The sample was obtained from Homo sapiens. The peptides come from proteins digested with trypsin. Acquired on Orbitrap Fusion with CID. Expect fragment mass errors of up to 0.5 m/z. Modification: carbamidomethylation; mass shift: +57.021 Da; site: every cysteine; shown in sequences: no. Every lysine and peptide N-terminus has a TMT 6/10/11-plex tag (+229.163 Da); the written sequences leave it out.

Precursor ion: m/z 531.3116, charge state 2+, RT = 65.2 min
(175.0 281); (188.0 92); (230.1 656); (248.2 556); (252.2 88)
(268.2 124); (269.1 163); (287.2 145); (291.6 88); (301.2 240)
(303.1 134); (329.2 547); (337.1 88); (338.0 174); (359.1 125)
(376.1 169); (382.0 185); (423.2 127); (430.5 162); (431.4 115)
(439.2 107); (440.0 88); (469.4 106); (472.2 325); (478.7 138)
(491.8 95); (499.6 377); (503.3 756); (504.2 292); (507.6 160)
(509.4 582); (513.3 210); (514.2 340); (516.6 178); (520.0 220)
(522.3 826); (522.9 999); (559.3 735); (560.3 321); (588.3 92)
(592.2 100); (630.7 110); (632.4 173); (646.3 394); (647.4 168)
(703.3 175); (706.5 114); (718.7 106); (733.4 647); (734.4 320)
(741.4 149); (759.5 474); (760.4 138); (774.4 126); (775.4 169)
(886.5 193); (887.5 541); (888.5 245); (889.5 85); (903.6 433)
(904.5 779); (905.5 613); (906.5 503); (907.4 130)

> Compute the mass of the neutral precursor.
The expression (m/z − 1.00728) × 2 evaluates to 1060.609 Da.

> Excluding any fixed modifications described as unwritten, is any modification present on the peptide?
No, none to report.

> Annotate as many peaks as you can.
522.3 p-H2O²⁺ | 503.3 y4 | 559.3 b3 | 733.4 y6 | 329.2 b1 | 887.5 b6 | 759.5 b5 | 646.3 b4 | 560.3 b3+i | 734.4 y6+i | 504.2 y4+i | 175.0 y1 | 888.5 b6+i | 301.2 a1 | 632.4 y5 | 647.4 b4+i | 741.4 b5-H2O | 760.4 b5+i | 303.1 y2 | 252.2 y4²⁺

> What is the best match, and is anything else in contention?
VTESLQR [0.98]

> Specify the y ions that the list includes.
y1, y2, y4, y5 and y6.